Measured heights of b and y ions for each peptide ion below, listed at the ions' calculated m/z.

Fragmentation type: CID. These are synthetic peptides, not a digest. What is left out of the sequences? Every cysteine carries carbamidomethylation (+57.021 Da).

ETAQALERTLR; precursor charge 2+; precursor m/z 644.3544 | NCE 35
Masse 288.203 Int. 7 y2,
Masse 302.135 Int. 2 b3,
Masse 337.701 Int. 1 y5²⁺,
Masse 389.251 Int. 24 y3,
Masse 394.243 Int. 6 y6²⁺,
Masse 430.193 Int. 5 b4,
Masse 450.233 Int. 2 b8²⁺,
Masse 493.791 Int. 6 y8²⁺,
Masse 500.757 Int. 2 b9²⁺,
Masse 501.230 Int. 5 b5,
Masse 529.309 Int. 18 y9²⁺,
Masse 545.352 Int. 38 y4,
Masse 579.833 Int. 100 y10²⁺,
Masse 614.314 Int. 20 b6,
Masse 674.394 Int. 4 y5,
Masse 743.357 Int. 4 b7,
Masse 787.478 Int. 5 y6,
Masse 858.516 Int. 5 y7,
Masse 899.458 Int. 8 b8,
Masse 1000.506 Int. 7 b9,
Masse 1113.590 Int. 31 b10

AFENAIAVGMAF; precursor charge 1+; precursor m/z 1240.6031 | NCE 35
Masse 462.198 Int. 1 b4,
Masse 533.235 Int. 2 b5,
Masse 595.291 Int. 9 y6,
Masse 646.320 Int. 7 b6,
Masse 708.375 Int. 3 y7,
Masse 717.357 Int. 9 b7,
Masse 779.412 Int. 1 y8,
Masse 816.425 Int. 38 b8,
Masse 873.446 Int. 15 b9,
Masse 893.455 Int. 2 y9,
Masse 1004.487 Int. 55 b10,
Masse 1022.498 Int. 6 y10,
Masse 1075.524 Int. 100 b11

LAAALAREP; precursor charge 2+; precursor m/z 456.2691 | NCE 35
Masse 185.128 Int. 19 b2,
Masse 245.113 Int. 6 y2,
Masse 256.166 Int. 21 b3,
Masse 293.171 Int. 5 y5²⁺,
Masse 327.203 Int. 38 b4,
Masse 328.690 Int. 6 y6²⁺,
Masse 334.216 Int. 22 b7²⁺,
Masse 364.208 Int. 29 y7²⁺,
Masse 398.737 Int. 30 b8²⁺,
Masse 399.727 Int. 30 y8²⁺,
Masse 401.214 Int. 29 y3,
Masse 440.287 Int. 100 b5,
Masse 472.251 Int. 86 y4,
Masse 511.324 Int. 27 b6,
Masse 585.336 Int. 40 y5,
Masse 656.373 Int. 19 y6,
Masse 667.425 Int. 21 b7,
Masse 727.410 Int. 27 y7,
Masse 796.468 Int. 54 b8,
Masse 798.447 Int. 5 y8

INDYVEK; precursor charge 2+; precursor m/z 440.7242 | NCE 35
Masse 147.113 Int. 5 y1,
Masse 228.134 Int. 26 b2,
Masse 276.155 Int. 7 y2,
Masse 343.161 Int. 8 b3,
Masse 375.224 Int. 9 y3,
Masse 384.182 Int. 2 y6²⁺,
Masse 506.225 Int. 2 b4,
Masse 538.287 Int. 14 y4,
Masse 605.293 Int. 3 b5,
Masse 653.314 Int. 100 y5,
Masse 734.336 Int. 5 b6,
Masse 767.357 Int. 72 y6

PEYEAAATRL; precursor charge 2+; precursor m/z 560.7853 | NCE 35
Masse 227.103 Int. 33 b2,
Masse 288.203 Int. 4 y2,
Masse 389.251 Int. 12 y3,
Masse 390.166 Int. 21 b3,
Masse 447.738 Int. 4 y8²⁺,
Masse 460.288 Int. 34 y4,
Masse 495.238 Int. 72 b9²⁺,
Masse 512.259 Int. 5 y9²⁺,
Masse 519.209 Int. 27 b4,
Masse 531.325 Int. 100 y5,
Masse 590.246 Int. 16 b5,
Masse 602.362 Int. 54 y6,
Masse 661.283 Int. 13 b6,
Masse 731.405 Int. 42 y7,
Masse 732.320 Int. 23 b7,
Masse 833.368 Int. 2 b8,
Masse 894.468 Int. 97 y8,
Masse 1023.511 Int. 12 y9

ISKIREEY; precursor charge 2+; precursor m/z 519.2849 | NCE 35
Masse 182.081 Int. 4 y1,
Masse 201.123 Int. 9 b2,
Masse 311.124 Int. 4 y2,
Masse 329.218 Int. 8 b3,
Masse 355.179 Int. 5 y5²⁺,
Masse 364.227 Int. 5 b6²⁺,
Masse 419.227 Int. 74 y6²⁺,
Masse 428.748 Int. 31 b7²⁺,
Masse 440.166 Int. 5 y3,
Masse 442.302 Int. 15 b4,
Masse 462.743 Int. 100 y7²⁺,
Masse 596.267 Int. 33 y4,
Masse 598.404 Int. 9 b5,
Masse 709.352 Int. 67 y5,
Masse 727.446 Int. 11 b6,
Masse 837.446 Int. 31 y6,
Masse 856.489 Int. 9 b7,
Masse 924.479 Int. 24 y7

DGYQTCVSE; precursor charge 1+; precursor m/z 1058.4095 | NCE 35
Masse 464.178 Int. 2 b4,
Masse 494.192 Int. 8 y4,
Masse 565.225 Int. 8 b5,
Masse 595.239 Int. 17 y5,
Masse 723.298 Int. 11 y6,
Masse 725.256 Int. 18 b6,
Masse 824.324 Int. 100 b7,
Masse 886.361 Int. 7 y7,
Masse 911.356 Int. 46 b8,
Masse 943.383 Int. 2 y8

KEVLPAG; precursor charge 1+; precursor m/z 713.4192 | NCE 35
Masse 244.129 Int. 8 y3,
Masse 258.145 Int. 20 b2,
Masse 357.213 Int. 8 y4,
Masse 470.297 Int. 100 b4,
Masse 567.350 Int. 11 b5,
Masse 585.324 Int. 9 y6,
Masse 638.387 Int. 12 b6

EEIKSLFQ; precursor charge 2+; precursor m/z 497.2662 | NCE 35
Masse 147.076 Int. 29 y1,
Masse 259.092 Int. 6 b2,
Masse 294.145 Int. 100 y2,
Masse 368.224 Int. 8 y6²⁺,
Masse 372.177 Int. 4 b3,
Masse 407.229 Int. 6 y3,
Masse 432.745 Int. 4 y7²⁺,
Masse 587.304 Int. 4 b5,
Masse 622.356 Int. 45 y5,
Masse 700.388 Int. 4 b6,
Masse 735.440 Int. 16 y6,
Masse 847.456 Int. 12 b7